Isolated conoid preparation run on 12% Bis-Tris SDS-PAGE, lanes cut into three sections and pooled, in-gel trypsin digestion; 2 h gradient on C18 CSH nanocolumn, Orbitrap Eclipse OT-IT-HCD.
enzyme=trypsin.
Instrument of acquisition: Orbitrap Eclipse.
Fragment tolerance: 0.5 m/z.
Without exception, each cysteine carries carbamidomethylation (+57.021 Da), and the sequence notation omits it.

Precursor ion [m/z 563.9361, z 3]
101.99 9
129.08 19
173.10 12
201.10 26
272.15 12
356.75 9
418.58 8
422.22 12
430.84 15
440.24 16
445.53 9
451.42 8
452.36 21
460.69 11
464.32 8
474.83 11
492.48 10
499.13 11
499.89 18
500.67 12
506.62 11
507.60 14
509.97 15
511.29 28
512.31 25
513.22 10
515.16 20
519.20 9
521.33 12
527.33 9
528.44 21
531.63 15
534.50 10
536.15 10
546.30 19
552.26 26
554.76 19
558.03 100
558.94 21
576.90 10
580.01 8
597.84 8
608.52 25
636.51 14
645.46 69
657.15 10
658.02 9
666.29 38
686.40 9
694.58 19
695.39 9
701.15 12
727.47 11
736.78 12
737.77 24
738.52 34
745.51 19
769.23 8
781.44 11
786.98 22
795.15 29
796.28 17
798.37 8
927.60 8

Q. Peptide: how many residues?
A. Residues: 16.

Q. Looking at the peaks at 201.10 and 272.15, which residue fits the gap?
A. The difference is 71.05, which corresponds to alanine (A), residue mass 71.04.

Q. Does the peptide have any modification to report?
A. None.

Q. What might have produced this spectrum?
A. EAAEPHKEASEAGARH
Probability: 0.99
Next best: none

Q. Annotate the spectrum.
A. 440.24 is y4+ | 511.29 is y5+ +A | 727.47 is y7+ +SE | 798.37 is y8+ +A | 927.60 is y9+ +E | 464.32 is y9++ | 528.44 is y10++ +K | 645.46 is y12++ +PH | 201.10 is b2+ +EA | 272.15 is b3+ +A | 422.22 is y4-H2O+ | 101.99 is a1+ | 173.10 is a2+ | 745.51 is y14++ or b7-H2O+ | 558.03 is parent-H2O+++

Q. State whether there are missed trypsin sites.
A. Uncut after K7 and R15; total 2.

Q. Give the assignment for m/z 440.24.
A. The ion y4+ accounts for m/z 440.24: the last 4 residues (GARH), charge 1+.

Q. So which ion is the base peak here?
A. The signal at m/z 558.03 corresponds to parent-H2O+++, namely the whole peptide after loss of water.